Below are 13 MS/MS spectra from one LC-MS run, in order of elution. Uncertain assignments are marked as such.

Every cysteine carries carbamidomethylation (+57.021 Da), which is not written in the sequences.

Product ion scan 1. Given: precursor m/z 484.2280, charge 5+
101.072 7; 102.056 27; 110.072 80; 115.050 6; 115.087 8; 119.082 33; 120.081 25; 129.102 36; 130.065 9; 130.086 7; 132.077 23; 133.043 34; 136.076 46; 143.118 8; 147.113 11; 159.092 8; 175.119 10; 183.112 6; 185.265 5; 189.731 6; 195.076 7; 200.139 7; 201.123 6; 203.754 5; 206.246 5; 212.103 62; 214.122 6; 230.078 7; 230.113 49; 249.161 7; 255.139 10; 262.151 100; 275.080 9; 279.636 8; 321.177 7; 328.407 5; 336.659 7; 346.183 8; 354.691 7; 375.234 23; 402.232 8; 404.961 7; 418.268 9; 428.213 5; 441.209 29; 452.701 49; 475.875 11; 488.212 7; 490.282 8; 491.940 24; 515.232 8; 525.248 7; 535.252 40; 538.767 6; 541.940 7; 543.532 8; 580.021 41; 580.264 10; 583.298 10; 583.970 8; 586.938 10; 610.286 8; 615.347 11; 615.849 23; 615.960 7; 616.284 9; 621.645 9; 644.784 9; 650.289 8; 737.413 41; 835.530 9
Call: VSREDAGIYHCVATNAHGTDSR picked at isotope +1, probability 0.30; or other, probability 0.70
Identified fragments: 175.12 y1, 262.15 y2, 535.25 y5, 336.66 y6++, 515.23 y10++, 475.88 y13+++, 586.94 y16+++, 644.78 b11++, 488.21 int. SRED, 102.06 imm(E), 110.07 imm(H), 133.04 imm(C(cam)), 136.08 imm(Y)

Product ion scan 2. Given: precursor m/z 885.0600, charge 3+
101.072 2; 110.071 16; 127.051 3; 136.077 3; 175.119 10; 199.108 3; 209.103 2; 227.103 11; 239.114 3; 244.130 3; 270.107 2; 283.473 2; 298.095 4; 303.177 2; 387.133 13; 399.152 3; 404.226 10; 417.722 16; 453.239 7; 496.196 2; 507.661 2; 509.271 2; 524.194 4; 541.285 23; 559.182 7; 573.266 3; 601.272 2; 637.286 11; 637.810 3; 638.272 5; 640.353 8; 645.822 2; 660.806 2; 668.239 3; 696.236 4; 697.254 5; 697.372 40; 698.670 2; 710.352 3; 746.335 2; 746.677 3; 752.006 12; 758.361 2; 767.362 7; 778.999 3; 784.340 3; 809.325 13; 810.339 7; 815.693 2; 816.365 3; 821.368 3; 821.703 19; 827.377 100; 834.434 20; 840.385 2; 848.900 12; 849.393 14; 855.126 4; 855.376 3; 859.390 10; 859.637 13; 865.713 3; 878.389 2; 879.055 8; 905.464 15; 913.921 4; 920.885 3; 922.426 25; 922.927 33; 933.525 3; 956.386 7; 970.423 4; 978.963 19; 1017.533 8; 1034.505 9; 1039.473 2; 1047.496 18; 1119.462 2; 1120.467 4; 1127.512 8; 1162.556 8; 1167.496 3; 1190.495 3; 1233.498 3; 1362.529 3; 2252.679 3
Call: GDPECHLFYNEQQEAHGVHTQR picked at isotope +1, probability 0.99
Explained intensity: 75%
Backbone bonds with an ion: 21 of 21
Residues whose order the peaks leave open: none
Identified fragments: 175.12 y1, 303.18 y2, 404.23 y3, 541.29 y4, 640.35 y5, 697.37 y6, 834.43 y7, 417.72 y7++, 905.46 y8, 453.24 y8++, 1034.51 y9, 1162.56 y10, 645.82 y11++, 710.35 y12++, 767.36 y13++, 848.90 y14++, 922.43 y15++, 978.96 y16++, 1047.50 y17++, 1127.51 y18++, 827.38 y20+++, 865.71 y21+++, 270.11 b3, 399.15 b4, 559.18 b5, 696.24 b6, 809.33 b7, 956.39 b8, 1119.46 b9, 1233.50 b10, 1362.53 b11, 573.27 y10-NH3++, 758.36 y13-H2O++, 840.39 y14-NH3++, 913.92 y15-NH3++, 879.06 p-NH3+++, 199.11 int. PE-CO, 209.10 int. AH, 227.10 int. PE, 239.11 int. HT, 298.10 int. CH, 387.13 int. PEC, 524.19 int. PECH, 784.34 int. PECHLF, 101.07 imm(Q), 110.07 imm(H), 136.08 imm(Y), 922.93 y15++ iso1, 1120.47 b9 iso1

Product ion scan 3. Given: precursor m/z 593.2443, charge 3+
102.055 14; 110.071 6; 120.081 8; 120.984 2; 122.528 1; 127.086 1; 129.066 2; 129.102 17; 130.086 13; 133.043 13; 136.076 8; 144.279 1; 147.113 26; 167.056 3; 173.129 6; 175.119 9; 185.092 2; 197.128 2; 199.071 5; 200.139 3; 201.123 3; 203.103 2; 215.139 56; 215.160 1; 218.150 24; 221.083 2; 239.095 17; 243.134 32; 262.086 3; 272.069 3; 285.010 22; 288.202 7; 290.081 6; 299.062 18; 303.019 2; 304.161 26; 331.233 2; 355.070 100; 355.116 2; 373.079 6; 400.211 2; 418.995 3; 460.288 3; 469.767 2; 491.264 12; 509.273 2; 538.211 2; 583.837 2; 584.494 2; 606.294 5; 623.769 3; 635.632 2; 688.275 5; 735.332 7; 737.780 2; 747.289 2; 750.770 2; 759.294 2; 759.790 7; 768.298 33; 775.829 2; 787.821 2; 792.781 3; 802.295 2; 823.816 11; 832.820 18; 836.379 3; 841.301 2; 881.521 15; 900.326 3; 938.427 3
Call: IECESAETTEDCIAK + a sodium ion in place of a proton (+21.982 Da) (site open), probability 0.90
Identified fragments: 147.11 y1, 218.15 y2, 331.23 y3, 491.26 y4, 606.29 y5, 735.33 y6, 836.38 y7, 623.77 y11++, 768.30 y13++, 832.82 y14++, 243.13 b2, 841.30 b7, 129.10 y1-H2O, 130.09 y1-NH3, 200.14 y2-H2O, 201.12 y2-NH3, 759.29 y13-H2O++, 759.79 y13-NH3++, 823.82 y14-H2O++, 215.14 a2, 185.09 int. TT-H2O, 203.10 int. TT, 262.09 int. EC-CO, 272.07 int. EC-H2O, 290.08 int. EC, 102.06 imm(E), 133.04 imm(C(cam))

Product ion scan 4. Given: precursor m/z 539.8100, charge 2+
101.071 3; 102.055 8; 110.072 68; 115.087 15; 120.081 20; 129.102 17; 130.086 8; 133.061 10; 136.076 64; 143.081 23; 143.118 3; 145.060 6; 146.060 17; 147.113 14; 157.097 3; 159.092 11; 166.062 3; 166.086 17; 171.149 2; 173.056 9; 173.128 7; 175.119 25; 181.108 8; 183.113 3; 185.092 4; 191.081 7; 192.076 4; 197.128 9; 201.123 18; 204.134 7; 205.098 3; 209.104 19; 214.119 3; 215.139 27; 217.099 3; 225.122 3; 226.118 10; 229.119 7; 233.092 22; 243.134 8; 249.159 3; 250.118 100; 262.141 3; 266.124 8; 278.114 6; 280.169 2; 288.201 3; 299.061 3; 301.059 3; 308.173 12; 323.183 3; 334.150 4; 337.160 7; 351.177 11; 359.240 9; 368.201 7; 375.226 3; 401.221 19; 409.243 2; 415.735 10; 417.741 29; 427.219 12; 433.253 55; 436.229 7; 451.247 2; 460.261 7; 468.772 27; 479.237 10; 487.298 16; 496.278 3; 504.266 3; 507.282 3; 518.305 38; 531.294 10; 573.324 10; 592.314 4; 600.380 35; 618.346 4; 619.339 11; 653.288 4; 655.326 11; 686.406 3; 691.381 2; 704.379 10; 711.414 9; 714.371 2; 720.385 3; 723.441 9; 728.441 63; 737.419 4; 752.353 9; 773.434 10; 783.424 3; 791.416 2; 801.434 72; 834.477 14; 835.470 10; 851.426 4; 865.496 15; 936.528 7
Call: [+43.0058]-VAHQLQALR, probability 0.75; or other, probability 0.25
Identified fragments: 175.12 y1, 288.20 y2, 359.24 y3, 487.30 y4, 600.38 y5, 728.44 y6, 865.50 y7, 433.25 y7++, 936.53 y8, 468.77 y8++, 143.08 b1, 214.12 b2, 351.18 b3, 479.24 b4, 592.31 b5, 720.39 b6, 791.42 b7, 711.41 y6-NH3, 460.26 y8-NH3++, 115.09 a1, 323.18 a3, 531.29 p-NH3++, 337.16 int. AHQ, 101.07 imm(Q), 110.07 imm(H)

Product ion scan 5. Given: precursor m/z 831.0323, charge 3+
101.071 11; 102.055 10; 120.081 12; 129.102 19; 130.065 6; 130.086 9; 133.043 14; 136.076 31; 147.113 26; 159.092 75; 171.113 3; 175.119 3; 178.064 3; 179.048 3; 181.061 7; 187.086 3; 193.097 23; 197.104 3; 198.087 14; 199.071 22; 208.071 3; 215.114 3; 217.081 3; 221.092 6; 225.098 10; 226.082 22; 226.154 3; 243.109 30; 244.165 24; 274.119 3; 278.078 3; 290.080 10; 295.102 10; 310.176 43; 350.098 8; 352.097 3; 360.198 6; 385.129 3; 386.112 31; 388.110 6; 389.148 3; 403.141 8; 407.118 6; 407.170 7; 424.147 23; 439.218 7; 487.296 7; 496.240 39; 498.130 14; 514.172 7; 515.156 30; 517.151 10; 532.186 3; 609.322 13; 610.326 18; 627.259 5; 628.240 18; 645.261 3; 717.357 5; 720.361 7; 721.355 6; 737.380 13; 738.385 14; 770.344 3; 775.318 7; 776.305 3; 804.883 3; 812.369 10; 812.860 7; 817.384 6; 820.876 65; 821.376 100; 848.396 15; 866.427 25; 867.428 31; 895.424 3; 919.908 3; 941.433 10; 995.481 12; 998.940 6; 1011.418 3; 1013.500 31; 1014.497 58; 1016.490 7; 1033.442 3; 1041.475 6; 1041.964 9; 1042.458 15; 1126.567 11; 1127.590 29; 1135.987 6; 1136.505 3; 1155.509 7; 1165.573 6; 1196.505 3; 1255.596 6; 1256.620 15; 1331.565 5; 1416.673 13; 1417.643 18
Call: GYWSDWSEEANGITYEDRPSK picked at isotope +1, probability 0.95
Explained intensity: 21%
Backbone bonds with an ion: 10 of 20
Residues whose order the peaks leave open: G1-Y2, E8-N11, G12-I13, T14-D17, R18-S20
Identified fragments: 147.11 y1, 487.30 y4, 995.48 y8, 1165.57 y10, 804.88 y14++, 848.40 y15++, 941.43 y16++, 998.94 y17++, 1042.46 y18++, 221.09 b2, 407.17 b3, 129.10 y1-H2O, 130.09 y1-NH3, 1033.44 y18-H2O++, 193.10 a2, 102.06 imm(E), 136.08 imm(Y), 159.09 imm(W)

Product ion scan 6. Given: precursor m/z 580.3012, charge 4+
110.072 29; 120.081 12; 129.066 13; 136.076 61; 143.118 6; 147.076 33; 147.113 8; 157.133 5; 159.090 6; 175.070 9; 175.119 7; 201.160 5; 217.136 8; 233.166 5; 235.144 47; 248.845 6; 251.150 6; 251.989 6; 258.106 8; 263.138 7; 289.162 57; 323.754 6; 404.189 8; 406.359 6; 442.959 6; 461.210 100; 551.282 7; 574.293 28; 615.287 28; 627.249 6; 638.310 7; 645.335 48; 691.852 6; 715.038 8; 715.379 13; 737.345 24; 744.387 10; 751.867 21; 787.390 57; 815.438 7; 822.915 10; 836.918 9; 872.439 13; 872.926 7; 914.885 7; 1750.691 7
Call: SSTSPDRIFFHLNAVALGDGGR picked at isotope +1, probability 0.90
Explained intensity: 62%
Backbone bonds with an ion: 10 of 21
Residues whose order the peaks leave open: T3-H11, L12-N13
Identified fragments: 175.12 y1, 289.16 y3, 404.19 y4, 461.21 y5, 574.29 y6, 645.34 y7, 744.39 y8, 815.44 y9, 715.04 y20+++, 175.07 b2, 638.31 b11++, 751.87 b13++, 787.39 b14++, 836.92 b15++, 872.44 b16++, 258.11 b3-H2O, 147.08 a2, 251.15 int. HL, 110.07 imm(H), 120.08 imm(F), 715.38 y20+++ iso1

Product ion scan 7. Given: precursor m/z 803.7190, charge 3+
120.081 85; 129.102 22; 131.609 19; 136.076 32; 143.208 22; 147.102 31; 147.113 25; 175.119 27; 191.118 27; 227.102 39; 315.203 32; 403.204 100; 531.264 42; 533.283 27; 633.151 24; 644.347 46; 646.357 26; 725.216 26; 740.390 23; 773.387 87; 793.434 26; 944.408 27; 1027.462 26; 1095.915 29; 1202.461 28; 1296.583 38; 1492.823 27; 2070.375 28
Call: RQTFIFTDGDDPELELQGGGGR picked at isotope +1, probability 0.90
Explained intensity: 55%
Backbone bonds with an ion: 9 of 21
Residues whose order the peaks leave open: R1-F4, T7-D11, P12-L14
Identified fragments: 175.12 y1, 403.20 y5, 531.26 y6, 644.35 y7, 773.39 y8, 533.28 b4, 646.36 b5, 793.43 b6, 1296.58 b11, 227.10 int. PE, 120.08 imm(F)

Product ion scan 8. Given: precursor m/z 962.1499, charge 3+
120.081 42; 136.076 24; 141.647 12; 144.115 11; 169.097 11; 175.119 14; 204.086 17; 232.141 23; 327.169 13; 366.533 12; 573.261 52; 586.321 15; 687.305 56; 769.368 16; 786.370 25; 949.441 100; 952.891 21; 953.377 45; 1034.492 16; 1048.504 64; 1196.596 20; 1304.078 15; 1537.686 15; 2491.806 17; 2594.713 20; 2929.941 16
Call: LTYSIVGNQIQGAPASSFVYVNPEDGR picked at isotope +2, probability 0.85; or other, probability 0.15
Explained intensity: 62%
Backbone bonds with an ion: 8 of 26
Residues whose order the peaks leave open: L1-A13, P14-F18, P23-D25
Identified fragments: 175.12 y1, 232.14 y2, 573.26 y5, 687.31 y6, 786.37 y7, 949.44 y8, 1048.50 y9, 769.37 y14++, 169.10 int. AP, 120.08 imm(F), 136.08 imm(Y)

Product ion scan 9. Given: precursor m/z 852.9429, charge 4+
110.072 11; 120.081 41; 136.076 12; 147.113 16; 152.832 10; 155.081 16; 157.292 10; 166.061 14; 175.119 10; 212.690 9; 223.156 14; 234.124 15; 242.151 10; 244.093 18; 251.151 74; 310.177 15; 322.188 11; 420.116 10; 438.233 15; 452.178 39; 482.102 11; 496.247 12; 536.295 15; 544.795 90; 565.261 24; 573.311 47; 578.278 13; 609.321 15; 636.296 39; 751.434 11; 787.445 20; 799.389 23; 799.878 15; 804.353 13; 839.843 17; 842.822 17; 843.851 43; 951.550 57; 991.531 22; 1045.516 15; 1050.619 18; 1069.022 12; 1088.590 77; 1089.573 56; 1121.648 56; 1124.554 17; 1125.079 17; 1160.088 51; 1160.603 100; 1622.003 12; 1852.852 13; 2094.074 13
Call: LHAFDQQ[+0.9840]LHLELRPDSSFLAPGFTLQNVGR picked at isotope +1, probability 0.45; or LHAFDQ[+0.9840]QLHLELRPDSSFLAPGFTLQNVGR picked at isotope +1, probability 0.45
Identified fragments, taking the likeliest candidate: 175.12 y1, 573.31 y5, 787.45 y7, 991.53 y9, 1088.59 y10, 544.80 y10++, 251.15 b2, 322.19 b3, 1125.08 b19++, 1160.60 b20++, 223.16 a2, 155.08 int. PG, 242.15 int. LQ, 244.09 int. DQ, 110.07 imm(H), 120.08 imm(F)

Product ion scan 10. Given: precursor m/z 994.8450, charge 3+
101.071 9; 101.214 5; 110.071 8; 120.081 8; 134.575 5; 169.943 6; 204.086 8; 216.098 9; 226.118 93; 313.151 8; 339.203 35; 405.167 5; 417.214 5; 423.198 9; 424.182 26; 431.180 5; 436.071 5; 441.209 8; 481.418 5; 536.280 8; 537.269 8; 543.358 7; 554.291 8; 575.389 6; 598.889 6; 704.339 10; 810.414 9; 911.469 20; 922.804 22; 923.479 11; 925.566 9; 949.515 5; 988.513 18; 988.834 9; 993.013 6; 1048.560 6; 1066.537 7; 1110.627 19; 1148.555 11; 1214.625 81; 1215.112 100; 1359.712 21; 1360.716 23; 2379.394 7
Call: QSPQLPQAFYPVEHPVDVSFGDLLAAR picked at isotope +1, probability 0.90
Explained intensity: 64%
Backbone bonds with an ion: 11 of 26
Residues whose order the peaks leave open: Q1-S2, P6-A8, P11-H14, P15-D17, S19-D22, L23-R27
Identified fragments: 543.36 y5, 949.52 y9, 1048.56 y10, 1359.71 y13, 911.47 y17++, 993.01 y18++, 1066.54 y19++, 1214.63 y22++, 216.10 b2, 313.15 b3, 441.21 b4, 554.29 b5, 423.20 b4-H2O, 424.18 b4-NH3, 536.28 b5-H2O, 537.27 b5-NH3, 101.07 a1, 988.51 p-H2O+++, 988.83 p-NH3+++, 226.12 int. PQ, 339.20 int. PQL, 704.34 int. PQAFYP, 110.07 imm(H), 120.08 imm(F), 1360.72 y13 iso1

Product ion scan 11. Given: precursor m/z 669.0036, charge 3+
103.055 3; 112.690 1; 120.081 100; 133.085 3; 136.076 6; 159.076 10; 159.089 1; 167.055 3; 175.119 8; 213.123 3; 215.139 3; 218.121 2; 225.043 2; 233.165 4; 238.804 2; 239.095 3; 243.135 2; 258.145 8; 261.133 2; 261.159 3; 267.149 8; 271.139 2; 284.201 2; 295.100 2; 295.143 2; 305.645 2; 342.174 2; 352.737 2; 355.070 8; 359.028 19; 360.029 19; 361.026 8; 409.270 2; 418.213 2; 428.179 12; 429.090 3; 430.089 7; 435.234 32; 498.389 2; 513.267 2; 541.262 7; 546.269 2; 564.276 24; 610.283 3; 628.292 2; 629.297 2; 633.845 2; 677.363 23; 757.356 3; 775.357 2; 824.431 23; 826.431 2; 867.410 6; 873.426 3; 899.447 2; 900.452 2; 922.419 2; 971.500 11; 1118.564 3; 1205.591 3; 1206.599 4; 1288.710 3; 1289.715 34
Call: TGVPGGSEISFFFLEPYR picked at isotope +2, probability 0.99
Explained intensity: 65%
Backbone bonds with an ion: 10 of 17
Residues whose order the peaks leave open: T1-G2, P4-I9, P16-Y17
Identified fragments: 175.12 y1, 435.23 y3, 218.12 y3++, 564.28 y4, 677.36 y5, 824.43 y6, 971.50 y7, 1118.56 y8, 1205.59 y9, 873.43 y15++, 159.08 b2, 258.15 b3, 418.21 y3-NH3, 546.27 y4-H2O, 867.41 b10-H2O, 215.14 int. EI-CO, 233.17 int. FL-CO, 243.14 int. EI, 261.16 int. FL, 267.15 int. FF-CO, 295.14 int. FF, 428.18 int. PGGSE, 541.26 int. PGGSEI, 120.08 imm(F), 136.08 imm(Y), 1206.60 y9 iso1

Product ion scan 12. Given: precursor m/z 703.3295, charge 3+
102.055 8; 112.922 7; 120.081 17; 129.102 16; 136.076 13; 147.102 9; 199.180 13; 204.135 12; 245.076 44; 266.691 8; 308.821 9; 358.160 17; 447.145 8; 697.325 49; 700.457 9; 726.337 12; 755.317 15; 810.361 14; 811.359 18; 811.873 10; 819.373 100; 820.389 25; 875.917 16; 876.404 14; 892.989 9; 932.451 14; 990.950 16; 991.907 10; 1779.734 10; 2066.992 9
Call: EDLIWELLNQAQEHFGK with a calcium ion in place of two protons (+37.947 Da); the site is not settled, probability 0.40; or other, probability 0.60
Identified fragments: 204.14 y2, 726.34 y12++, 819.37 y13++, 875.92 y14++, 932.45 y15++, 245.08 b2, 358.16 b3, 129.10 y1-H2O, 810.36 y13-H2O++, 102.06 a1, 697.33 p-H2O+++, 120.08 imm(F)

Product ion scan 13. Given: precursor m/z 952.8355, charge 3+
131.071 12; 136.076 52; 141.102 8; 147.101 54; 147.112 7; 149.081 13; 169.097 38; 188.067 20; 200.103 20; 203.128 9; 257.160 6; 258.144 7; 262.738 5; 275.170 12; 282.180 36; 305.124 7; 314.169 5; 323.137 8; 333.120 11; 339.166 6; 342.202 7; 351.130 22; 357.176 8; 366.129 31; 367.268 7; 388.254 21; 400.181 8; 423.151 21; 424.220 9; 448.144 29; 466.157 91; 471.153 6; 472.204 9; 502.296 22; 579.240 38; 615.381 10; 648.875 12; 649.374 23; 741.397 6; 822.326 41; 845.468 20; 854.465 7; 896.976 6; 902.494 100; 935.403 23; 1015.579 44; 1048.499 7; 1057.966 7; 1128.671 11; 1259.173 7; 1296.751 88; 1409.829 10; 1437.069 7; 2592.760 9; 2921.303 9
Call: [+43.0058]-GSYDLQDLLAQAELPAILGTELNLQK, probability 0.90
Explained intensity: 79%
Backbone bonds with an ion: 18 of 25
Residues whose order the peaks leave open: G1-S2, Q6-D7, A10-E13, P15-A16, T20-E21
Identified fragments: 147.11 y1, 275.17 y2, 388.25 y3, 502.30 y4, 615.38 y5, 845.47 y7, 902.49 y8, 1015.58 y9, 1128.67 y10, 1296.75 y12, 648.88 y12++, 1409.83 y13, 188.07 b2, 351.13 b3, 466.16 b4, 579.24 b5, 822.33 b7, 935.40 b8, 1048.50 b9, 257.16 y2-H2O, 258.14 y2-NH3, 333.12 b3-H2O, 448.14 b4-H2O, 323.14 a3, 141.10 int. PA-CO, 169.10 int. PA, 200.10 int. AQ, 282.18 int. LPA, 314.17 int. AEL, 342.20 int. DLL, 357.18 int. DLQ, 366.13 int. SYD, 400.18 int. AQAE, 472.20 int. DLQD, 136.08 imm(Y)

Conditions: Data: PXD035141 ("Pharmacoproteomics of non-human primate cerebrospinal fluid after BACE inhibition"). The sample material stems from Macaca mulatta. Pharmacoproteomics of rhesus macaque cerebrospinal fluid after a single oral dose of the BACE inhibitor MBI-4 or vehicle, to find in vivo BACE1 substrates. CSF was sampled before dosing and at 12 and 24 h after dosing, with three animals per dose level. Sample conditions: material: cerebrospinal fluid. The protease here was trypsin. MS/MS on Q Exactive, fragmentation by HCD.